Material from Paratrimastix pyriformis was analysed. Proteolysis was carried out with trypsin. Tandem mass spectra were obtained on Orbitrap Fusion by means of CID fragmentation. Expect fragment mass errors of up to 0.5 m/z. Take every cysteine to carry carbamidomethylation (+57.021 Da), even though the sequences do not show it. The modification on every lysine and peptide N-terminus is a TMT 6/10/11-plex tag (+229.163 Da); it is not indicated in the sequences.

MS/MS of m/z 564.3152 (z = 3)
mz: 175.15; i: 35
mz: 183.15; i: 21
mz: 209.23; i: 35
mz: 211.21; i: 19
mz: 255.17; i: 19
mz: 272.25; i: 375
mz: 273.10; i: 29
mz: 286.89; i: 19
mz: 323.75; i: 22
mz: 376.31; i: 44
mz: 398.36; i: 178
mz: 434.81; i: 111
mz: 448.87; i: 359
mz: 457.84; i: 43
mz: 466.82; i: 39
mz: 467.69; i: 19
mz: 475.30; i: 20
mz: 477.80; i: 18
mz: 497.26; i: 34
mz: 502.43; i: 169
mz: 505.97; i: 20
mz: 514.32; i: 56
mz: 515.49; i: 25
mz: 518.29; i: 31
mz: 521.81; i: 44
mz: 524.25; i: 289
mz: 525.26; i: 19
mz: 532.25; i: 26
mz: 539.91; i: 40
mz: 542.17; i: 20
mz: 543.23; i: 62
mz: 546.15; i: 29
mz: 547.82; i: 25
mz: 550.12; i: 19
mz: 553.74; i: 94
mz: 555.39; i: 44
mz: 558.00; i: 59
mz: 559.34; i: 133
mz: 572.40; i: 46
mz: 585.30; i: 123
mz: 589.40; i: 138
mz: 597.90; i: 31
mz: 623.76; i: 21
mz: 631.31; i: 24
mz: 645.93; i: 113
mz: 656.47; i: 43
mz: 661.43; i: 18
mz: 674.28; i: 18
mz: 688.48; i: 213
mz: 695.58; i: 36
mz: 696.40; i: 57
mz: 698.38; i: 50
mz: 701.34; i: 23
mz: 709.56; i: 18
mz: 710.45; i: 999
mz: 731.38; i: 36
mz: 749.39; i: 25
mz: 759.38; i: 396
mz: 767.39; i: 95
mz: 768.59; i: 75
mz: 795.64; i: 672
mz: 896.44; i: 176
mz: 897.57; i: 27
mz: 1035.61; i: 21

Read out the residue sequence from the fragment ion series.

A precursor at m/z 564.3152 with charge 3+ means a neutral mass of 1689.924 Da.

From a start of water plus a proton (19.018), the y ions read from the C-terminal end:
y1 175.15: +156.13 = R
y2 272.25: +97.10 = P
y4 514.32: +242.07 = a gap that may be E + L/I, or N + Q (this step gives no order)
y5 585.30: +70.98 = A
y6 698.38: +113.08 = L/I
y7 795.64: +97.26 = P
Subtract the last y ion from the whole peptide (MH+): 895.29 = a stretch that the mass alone does not identify

Reading the b ions from the N-terminus, with a proton (1.007) as the start:
b 559.34: +558.33 = a stretch that the mass alone does not identify
b 688.48: +129.14 = E
b 759.38: +70.90 = A
b 896.44: +137.06 = H

From these steps alone: [gap 558.33]EAHPLA[gap 242.07]PR. L = Leu or Ile.

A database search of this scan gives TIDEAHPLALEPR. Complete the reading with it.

558.33 Da is [TMT6plex]-TID, whose residues add up to 558.322.
242.07 Da is LE, whose residues add up to 242.127.
The peptide's calculated mass is 1689.925 Da.

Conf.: confident, 99%
Fragment annotation: 175.15 is y1 +R, 272.25 is y2 +P, 514.32 is y4 +LE, 585.30 is y5 +A, 698.38 is y6 +L, 795.64 is y7 +P, 398.36 is y7(2+), 466.82 is y8(2+) +H, 502.43 is y9(2+) +A, 559.34 is b3 +TID, 688.48 is b4 +E, 759.38 is b5 +A, 896.44 is b6 +H, 448.87 is b6(2+), 553.74 is b8(2+) +PL, 589.40 is b9(2+) +A, 645.93 is b10(2+) +L, 710.45 is b11(2+) +E, 731.38 is a5, 515.49 is y4 iso1, 897.57 is b6 iso1